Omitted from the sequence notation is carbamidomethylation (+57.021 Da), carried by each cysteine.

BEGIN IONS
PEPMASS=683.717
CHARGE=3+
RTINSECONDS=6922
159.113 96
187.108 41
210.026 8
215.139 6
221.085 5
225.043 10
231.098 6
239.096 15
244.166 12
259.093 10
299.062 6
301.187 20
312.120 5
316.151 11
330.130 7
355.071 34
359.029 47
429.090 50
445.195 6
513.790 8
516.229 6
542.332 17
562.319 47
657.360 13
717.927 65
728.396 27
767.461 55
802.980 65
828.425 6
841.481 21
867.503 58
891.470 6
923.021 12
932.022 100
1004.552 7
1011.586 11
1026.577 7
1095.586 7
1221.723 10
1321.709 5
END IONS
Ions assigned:
244.166 y2
301.187 y3
542.332 y5
657.360 y6
728.396 y7
841.481 y8
1011.586 y10
1221.723 y12
717.927 y14^2+
767.461 y15^2+
802.980 y16^2+
867.503 y17^2+
932.022 y18^2+
187.108 b2
316.151 b3
445.195 b4
516.229 b5
828.425 b8
1095.586 b11
923.021 y18-H2O^2+
159.113 a2
231.098 internal EE-CO
259.093 internal EE
312.120 internal EEA-H2O
330.130 internal EEA
Leading candidate: SVEEAVGRPIGILADLQGPK
Match confidence: 99%
Other contenders: nothing close
Modifications: none
Chemical formula: C90H153N25O29
Observed mass: 2048.129 Da

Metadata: The proteins were cleaved with trypsin. These spectra were measured on Q Exactive.